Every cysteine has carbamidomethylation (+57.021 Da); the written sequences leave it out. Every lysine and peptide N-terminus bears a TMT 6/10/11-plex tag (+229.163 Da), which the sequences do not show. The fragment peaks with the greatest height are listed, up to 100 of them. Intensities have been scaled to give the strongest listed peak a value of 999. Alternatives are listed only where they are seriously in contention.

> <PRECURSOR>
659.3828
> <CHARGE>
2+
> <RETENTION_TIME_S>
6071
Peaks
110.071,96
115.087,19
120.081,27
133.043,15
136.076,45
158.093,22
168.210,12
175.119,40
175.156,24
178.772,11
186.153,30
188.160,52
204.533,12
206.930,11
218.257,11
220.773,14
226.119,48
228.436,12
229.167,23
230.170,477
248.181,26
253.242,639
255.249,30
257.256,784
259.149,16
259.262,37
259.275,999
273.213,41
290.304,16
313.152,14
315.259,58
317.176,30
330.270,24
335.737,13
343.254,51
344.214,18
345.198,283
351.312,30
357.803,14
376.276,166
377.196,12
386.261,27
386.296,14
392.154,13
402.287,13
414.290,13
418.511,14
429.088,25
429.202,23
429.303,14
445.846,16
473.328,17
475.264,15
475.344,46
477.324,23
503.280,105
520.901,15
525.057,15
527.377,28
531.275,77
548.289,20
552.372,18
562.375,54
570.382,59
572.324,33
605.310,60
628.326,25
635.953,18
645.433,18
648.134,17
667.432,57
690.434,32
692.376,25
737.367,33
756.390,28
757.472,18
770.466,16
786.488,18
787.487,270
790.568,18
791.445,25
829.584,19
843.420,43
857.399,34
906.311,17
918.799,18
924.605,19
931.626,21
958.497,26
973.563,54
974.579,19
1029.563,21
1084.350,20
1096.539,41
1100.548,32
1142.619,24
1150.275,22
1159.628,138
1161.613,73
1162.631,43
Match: DWPQSVK, 0.99
Formula: C55[13C]8H98N12[15N]2O16; Theoretical neutral mass: 1316.7494 Da; Share of listed intensity explained: 26%; Cleavages seen: 6 of 6; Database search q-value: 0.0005; Measured neutral mass: 1316.751 Da; Order not shown by the fragments: none
Peak assignments: 230.17 (tag ion); 345.20 (b1); 376.28 (y1); 475.34 (y2); 503.28 (a2); 531.28 (b2); 562.38 (y3); 628.33 (b3); 690.43 (y4); 756.39 (b4); 770.47 (y5-17); 787.49 (y5); 843.42 (b5); 973.56 (y6)

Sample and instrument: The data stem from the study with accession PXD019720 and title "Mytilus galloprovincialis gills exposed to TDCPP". The specimen is from Mytilus galloprovincialis. The sample: run type: fraction series; material: gills; mixed conditions: control, solvent control (acetone) and TDCPP 10 µg/L at 7 and 28 days; extract: high pH reversed-phase peptide fraction; fraction: fraction 5. Digestion: trypsin. Instrument used: LTQ Orbitrap Elite.